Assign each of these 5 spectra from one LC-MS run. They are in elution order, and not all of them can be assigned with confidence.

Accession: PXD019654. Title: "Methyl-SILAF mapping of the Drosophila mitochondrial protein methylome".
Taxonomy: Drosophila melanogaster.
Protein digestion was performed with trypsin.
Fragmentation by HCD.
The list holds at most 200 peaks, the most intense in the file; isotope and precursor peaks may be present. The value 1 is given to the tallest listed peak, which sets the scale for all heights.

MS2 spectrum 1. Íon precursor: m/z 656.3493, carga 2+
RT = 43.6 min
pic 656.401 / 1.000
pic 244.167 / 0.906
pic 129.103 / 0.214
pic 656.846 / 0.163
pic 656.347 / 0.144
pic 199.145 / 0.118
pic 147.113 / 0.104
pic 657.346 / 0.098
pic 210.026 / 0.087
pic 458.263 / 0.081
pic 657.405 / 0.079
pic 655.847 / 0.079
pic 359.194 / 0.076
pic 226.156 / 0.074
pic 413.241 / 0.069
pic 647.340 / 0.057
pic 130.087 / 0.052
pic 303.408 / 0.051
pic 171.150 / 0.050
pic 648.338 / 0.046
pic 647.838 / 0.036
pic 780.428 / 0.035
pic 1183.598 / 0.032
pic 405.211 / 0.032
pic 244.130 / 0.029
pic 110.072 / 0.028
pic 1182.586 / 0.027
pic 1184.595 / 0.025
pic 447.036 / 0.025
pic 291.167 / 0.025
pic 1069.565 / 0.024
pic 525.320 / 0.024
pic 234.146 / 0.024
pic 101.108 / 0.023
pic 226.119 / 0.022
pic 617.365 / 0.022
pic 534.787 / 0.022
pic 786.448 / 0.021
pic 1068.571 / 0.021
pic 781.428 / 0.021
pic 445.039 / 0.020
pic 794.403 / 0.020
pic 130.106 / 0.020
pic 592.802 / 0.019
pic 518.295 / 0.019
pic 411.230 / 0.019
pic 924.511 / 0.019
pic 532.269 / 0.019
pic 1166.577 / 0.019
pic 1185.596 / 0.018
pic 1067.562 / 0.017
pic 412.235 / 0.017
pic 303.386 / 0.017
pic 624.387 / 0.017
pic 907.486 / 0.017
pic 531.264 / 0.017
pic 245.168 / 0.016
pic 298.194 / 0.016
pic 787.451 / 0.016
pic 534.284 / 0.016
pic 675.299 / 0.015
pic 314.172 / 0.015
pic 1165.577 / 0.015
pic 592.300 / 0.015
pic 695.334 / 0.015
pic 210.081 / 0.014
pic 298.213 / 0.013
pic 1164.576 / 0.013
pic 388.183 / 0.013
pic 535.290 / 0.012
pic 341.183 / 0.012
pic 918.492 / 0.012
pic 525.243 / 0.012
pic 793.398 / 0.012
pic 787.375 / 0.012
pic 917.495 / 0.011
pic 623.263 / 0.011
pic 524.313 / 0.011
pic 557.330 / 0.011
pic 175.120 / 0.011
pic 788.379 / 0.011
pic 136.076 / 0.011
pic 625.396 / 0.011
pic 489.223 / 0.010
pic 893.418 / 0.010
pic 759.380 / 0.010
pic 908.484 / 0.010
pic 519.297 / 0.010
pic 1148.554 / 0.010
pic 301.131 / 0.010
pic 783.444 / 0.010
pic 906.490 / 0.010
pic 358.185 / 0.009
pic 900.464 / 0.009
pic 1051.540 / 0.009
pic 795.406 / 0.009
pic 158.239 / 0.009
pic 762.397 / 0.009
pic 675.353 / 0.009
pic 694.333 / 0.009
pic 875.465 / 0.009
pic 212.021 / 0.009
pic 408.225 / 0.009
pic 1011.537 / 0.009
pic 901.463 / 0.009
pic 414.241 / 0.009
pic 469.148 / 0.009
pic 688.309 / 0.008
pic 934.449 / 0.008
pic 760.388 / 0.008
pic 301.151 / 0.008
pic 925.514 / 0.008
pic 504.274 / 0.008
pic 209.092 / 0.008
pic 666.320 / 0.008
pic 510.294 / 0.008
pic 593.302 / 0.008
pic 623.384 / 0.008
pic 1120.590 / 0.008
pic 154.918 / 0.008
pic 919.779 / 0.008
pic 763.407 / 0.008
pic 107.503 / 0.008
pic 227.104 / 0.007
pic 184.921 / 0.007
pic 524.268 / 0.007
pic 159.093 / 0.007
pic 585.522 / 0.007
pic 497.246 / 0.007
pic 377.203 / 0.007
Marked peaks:
147.113,y1
1183.598,y10
592.300,y10++
226.156,b2
695.334,b6
794.403,b7
907.486,b8
1165.577,b10
129.103,y1-H2O
130.087,y1-NH3
358.185,y6-NH3++
1166.577,y10-NH3
1148.554,b10-NH3
101.108,a1
647.340,p-H2O++
656.347,p++
130.106,y1-H2O iso1
592.802,y10++ iso1
593.302,y10++ iso2
647.838,p-H2O++ iso1
648.338,p-H2O++ iso2
656.846,p++ iso1
657.346,p++ iso2
795.406,b7 iso1
908.484,b8 iso1
1184.595,y10 iso1
1185.596,y10 iso2
Interpretation: KPQPQ(+0.98)DVIEEK
P(correct): 0.45
Lower-ranked matches: KPQ(+0.98)PQDVIEEK - 0.25; PKGELGEEIDPK - 0.10

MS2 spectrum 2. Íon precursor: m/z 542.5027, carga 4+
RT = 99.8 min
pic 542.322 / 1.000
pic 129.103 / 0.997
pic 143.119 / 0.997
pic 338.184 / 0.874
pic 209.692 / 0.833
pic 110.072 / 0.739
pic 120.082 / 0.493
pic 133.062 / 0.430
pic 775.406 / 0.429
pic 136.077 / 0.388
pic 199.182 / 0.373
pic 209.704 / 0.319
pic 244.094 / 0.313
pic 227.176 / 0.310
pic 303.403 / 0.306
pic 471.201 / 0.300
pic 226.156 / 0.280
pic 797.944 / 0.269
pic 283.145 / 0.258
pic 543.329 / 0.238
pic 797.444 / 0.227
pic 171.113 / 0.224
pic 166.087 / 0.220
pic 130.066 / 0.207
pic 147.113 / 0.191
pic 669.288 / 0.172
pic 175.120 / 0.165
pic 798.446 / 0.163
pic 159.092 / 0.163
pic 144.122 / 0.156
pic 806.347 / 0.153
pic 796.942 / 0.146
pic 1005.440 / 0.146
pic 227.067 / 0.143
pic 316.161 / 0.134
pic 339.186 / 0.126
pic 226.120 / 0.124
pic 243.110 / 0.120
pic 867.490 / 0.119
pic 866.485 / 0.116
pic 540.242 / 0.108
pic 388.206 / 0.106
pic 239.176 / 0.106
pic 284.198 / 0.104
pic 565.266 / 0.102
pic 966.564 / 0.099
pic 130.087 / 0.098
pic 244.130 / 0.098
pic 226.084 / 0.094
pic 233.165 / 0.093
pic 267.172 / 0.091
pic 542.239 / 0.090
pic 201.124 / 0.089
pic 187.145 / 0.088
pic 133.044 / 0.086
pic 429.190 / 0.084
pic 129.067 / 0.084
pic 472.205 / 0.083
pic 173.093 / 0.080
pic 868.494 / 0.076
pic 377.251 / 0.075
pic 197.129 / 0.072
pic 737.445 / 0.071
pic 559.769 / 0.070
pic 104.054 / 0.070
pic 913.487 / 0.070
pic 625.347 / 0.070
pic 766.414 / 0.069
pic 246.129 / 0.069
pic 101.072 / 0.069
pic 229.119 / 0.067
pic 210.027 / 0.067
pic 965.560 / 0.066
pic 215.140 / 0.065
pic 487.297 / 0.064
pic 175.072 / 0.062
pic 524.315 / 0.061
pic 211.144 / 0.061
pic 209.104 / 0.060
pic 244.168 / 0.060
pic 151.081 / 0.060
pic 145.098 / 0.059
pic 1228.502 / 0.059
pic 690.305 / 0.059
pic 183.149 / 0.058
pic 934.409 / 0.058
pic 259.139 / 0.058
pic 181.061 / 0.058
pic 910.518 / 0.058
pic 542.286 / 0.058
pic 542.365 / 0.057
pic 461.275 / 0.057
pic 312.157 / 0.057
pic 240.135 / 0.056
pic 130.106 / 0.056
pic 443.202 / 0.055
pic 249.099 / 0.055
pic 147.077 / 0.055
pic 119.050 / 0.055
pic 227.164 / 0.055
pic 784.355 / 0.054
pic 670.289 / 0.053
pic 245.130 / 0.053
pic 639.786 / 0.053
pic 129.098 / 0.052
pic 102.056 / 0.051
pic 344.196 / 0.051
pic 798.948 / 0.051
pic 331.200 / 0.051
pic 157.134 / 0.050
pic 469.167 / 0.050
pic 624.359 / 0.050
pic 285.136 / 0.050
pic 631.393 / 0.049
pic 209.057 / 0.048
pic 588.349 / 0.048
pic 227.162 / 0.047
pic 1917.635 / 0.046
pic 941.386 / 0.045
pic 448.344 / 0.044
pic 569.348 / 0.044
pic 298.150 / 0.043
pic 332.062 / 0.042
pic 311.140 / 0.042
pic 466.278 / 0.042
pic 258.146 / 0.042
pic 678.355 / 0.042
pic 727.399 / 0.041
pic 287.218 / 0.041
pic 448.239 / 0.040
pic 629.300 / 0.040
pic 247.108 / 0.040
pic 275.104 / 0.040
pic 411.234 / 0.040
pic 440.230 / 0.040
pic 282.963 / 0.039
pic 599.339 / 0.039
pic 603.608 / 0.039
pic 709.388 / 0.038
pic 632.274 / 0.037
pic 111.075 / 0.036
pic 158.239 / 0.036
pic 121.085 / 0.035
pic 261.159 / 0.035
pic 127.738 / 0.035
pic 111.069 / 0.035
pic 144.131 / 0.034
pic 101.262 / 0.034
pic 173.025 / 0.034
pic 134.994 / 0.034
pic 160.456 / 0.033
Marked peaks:
175.120,y1
338.184,y2
540.242,y4
669.288,y5
806.347,y6
934.409,y7
1005.440,y8
559.769,y9++
639.786,y10++
690.305,y11++
565.266,y13+++
603.608,y14+++
244.094,b2
226.084,b2-H2O
227.067,b2-NH3
469.167,internal-HESD
101.072,immonium Q
102.056,immonium E
110.072,immonium H
133.044,immonium C(cam)
136.077,immonium Y
159.092,immonium W
111.075,immonium H iso1
339.186,y2 iso1
670.289,y5 iso1
Interpretation: DQLDKWTC(+57.02)IAQHESDYR via the M+2 peak
P(correct): 0.99
Lower-ranked matches: none

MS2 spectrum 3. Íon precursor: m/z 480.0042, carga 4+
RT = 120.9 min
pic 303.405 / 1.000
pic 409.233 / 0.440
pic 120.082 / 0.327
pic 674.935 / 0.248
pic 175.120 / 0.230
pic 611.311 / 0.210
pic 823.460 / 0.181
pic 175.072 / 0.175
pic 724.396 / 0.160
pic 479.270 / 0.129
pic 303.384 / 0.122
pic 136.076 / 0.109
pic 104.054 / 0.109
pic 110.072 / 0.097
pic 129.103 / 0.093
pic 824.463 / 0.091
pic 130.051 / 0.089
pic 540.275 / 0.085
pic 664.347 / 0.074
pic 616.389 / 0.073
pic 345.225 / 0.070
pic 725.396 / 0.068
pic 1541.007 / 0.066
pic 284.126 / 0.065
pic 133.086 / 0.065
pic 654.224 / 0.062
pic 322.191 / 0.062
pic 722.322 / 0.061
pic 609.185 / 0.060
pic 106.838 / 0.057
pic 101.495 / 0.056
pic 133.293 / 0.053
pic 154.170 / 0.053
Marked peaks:
175.120,y1
409.233,y3
540.275,y4
611.311,y5
724.396,y6
823.460,y7
284.126,b3-H2O
175.072,a2
104.054,immonium M
110.072,immonium H
725.396,y6 iso1
824.463,y7 iso1
Interpretation: DSVQANIEHVVLAMPHR via the M+1 peak
P(correct): 0.90
Lower-ranked matches: none

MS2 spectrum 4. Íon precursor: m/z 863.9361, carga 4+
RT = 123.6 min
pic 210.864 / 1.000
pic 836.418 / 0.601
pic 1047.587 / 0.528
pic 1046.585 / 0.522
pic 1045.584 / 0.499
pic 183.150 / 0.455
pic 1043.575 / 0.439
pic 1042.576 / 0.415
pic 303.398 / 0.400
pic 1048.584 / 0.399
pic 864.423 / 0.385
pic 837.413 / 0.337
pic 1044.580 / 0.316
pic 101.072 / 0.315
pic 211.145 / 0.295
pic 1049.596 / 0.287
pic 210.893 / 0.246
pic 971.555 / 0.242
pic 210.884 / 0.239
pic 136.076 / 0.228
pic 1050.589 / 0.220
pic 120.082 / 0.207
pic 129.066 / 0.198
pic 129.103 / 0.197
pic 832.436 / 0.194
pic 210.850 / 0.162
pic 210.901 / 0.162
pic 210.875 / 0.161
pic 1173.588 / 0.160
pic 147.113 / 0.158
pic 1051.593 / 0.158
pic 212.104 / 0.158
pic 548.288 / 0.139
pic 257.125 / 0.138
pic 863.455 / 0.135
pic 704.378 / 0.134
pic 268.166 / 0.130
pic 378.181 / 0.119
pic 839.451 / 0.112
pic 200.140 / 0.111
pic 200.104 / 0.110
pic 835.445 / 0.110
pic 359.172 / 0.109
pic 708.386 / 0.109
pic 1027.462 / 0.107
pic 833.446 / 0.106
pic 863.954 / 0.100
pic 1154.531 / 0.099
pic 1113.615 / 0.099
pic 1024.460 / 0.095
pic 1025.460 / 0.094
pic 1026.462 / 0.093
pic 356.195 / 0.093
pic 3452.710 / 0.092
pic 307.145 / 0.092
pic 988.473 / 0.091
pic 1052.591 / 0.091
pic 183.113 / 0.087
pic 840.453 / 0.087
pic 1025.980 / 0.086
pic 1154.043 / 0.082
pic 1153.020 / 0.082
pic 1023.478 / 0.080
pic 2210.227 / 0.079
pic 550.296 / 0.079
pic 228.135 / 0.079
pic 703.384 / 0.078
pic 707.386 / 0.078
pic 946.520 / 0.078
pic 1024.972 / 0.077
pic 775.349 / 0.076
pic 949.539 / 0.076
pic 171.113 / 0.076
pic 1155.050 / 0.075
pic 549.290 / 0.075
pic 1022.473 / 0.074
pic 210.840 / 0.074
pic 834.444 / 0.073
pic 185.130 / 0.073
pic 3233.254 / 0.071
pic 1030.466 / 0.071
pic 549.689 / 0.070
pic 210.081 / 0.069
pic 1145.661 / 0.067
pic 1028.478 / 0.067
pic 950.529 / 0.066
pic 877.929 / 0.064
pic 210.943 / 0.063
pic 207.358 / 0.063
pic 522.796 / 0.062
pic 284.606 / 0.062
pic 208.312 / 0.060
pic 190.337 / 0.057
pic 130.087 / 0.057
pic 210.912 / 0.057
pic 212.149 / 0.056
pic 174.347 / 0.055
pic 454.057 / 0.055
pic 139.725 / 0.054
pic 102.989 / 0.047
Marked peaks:
147.113,y1
200.104,b2
257.125,b3
356.195,b4
129.103,y1-H2O
130.087,y1-NH3
1027.462,b20-NH3++
101.072,a1
120.082,immonium F
136.076,immonium Y
Interpretation: QAGVVPSHM(+15.99)SGASSMFRNLPGASNGISSQLRYK via the M+2 peak
P(correct): 0.25
Lower-ranked matches: QAGVVPSHMSGASSM(+15.99)FRNLPGASNGISSQLRYK via the M+2 peak - 0.25; GKGGSMHM(+15.99)YAPNFYGGNGIVGAQVPLGAGVGLAC(+57.02)K via the M+1 peak - 0.15

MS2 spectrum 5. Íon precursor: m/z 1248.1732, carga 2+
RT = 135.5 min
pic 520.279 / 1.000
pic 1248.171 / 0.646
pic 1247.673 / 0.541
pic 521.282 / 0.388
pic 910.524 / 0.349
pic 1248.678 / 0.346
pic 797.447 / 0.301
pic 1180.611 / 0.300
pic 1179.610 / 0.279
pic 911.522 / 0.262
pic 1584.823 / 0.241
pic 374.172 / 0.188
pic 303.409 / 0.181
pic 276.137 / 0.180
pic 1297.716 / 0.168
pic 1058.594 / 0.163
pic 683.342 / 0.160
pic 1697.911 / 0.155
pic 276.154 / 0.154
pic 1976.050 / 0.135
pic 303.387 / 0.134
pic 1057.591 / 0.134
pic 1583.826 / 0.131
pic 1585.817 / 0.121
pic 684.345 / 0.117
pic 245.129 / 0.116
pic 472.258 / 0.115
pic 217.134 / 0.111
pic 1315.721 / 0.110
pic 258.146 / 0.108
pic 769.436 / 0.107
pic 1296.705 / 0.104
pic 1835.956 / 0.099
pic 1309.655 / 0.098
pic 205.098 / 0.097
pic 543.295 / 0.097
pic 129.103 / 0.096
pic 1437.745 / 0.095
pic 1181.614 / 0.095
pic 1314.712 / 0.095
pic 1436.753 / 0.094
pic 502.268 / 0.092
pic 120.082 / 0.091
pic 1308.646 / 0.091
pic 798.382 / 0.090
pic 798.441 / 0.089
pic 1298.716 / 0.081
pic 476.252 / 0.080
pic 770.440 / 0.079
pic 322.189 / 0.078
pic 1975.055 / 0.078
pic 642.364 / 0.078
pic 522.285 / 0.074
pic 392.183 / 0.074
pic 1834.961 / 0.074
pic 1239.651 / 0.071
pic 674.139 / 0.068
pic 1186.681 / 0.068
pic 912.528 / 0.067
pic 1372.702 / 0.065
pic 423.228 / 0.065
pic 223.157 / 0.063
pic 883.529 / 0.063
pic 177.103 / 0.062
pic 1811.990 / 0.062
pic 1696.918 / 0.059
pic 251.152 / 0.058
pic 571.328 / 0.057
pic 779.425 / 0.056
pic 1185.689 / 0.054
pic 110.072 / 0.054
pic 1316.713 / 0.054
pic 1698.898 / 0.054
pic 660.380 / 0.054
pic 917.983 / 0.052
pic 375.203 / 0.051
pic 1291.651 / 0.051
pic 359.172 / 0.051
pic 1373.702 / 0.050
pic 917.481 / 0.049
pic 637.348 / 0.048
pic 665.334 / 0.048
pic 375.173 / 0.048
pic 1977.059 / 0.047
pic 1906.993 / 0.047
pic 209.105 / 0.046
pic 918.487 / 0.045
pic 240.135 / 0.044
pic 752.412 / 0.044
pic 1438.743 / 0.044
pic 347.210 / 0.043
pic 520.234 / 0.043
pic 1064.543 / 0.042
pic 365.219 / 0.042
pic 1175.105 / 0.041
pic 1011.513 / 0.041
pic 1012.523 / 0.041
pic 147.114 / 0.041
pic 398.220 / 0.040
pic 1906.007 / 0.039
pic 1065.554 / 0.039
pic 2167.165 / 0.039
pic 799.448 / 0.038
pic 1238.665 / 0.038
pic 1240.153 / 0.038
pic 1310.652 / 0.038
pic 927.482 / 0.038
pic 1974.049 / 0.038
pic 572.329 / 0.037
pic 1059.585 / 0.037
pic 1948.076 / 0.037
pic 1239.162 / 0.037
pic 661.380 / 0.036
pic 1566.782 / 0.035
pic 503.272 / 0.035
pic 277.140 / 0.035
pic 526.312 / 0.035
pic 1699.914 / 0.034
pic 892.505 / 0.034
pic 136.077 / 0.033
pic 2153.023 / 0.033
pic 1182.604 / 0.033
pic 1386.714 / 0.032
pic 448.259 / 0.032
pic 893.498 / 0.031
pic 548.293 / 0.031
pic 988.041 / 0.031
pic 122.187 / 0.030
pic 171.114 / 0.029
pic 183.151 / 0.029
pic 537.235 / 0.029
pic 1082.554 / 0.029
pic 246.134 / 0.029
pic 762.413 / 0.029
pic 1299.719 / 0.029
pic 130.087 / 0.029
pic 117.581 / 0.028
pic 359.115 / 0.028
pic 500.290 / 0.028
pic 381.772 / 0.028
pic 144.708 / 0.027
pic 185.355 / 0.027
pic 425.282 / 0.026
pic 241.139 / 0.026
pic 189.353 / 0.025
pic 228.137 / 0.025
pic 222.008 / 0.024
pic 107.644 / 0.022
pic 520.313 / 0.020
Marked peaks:
147.114,y1
276.154,y2
423.228,y3
520.279,y4
683.342,y5
1011.513,y8
1082.554,y9
1179.610,y10
1308.646,y11
1436.753,y12
1583.826,y13
917.481,y15++
205.098,b2
276.137,b3
375.203,b4
476.252,b5
660.380,b7
797.447,b8
910.524,b9
1057.591,b10
1185.689,b11
1314.712,b12
1696.918,b16
1974.049,b18
129.103,y1-H2O
130.087,y1-NH3
258.146,y2-H2O
502.268,y4-H2O
665.334,y5-H2O
1064.543,y9-H2O
1291.651,y11-NH3
1566.782,y13-NH3
571.328,b6-H2O
642.364,b7-H2O
779.425,b8-H2O
892.505,b9-H2O
1296.705,b12-H2O
1297.716,b12-NH3
177.103,a2
347.210,a4
448.259,a5
769.436,a8
1238.665,p-NH3++
171.114,internal-AV
209.105,internal-AH
217.134,internal-PF-CO
223.157,internal-HI-CO
228.137,internal-IN
245.129,internal-PF
251.152,internal-HI
322.189,internal-LAH
374.172,internal-PFE
398.220,internal-HIF
537.235,internal-YPFE
110.072,immonium H
120.082,immonium F
136.077,immonium Y
246.134,internal-PF iso1
277.140,b3 iso1
375.173,internal-PFE iso1
503.272,y4-H2O iso1
521.282,y4 iso1
522.285,y4 iso2
572.329,b6-H2O iso1
661.380,b7 iso1
684.345,y5 iso1
770.440,a8 iso1
911.522,b9 iso1
912.528,b9 iso2
917.983,y15++ iso1
918.487,y15++ iso2
1012.523,y8 iso1
1058.594,b10 iso1
1065.554,y9-H2O iso1
1180.611,y10 iso1
1181.614,y10 iso2
1239.162,p-NH3++ iso1
1298.716,b12-NH3 iso1
1299.719,b12-NH3 iso2
1309.655,y11 iso1
1310.652,y11 iso2
1315.721,b12 iso1
1316.713,b12 iso2
1437.745,y12 iso1
1438.743,y12 iso2
1584.823,y13 iso1
1585.817,y13 iso2
1697.911,b16 iso1
1975.055,b18 iso1
1976.050,b18 iso2
1977.059,b18 iso3
Interpretation: GFAVTLAHIFKEPATINYPFEK via the M+2 peak
P(correct): 0.99
Lower-ranked matches: none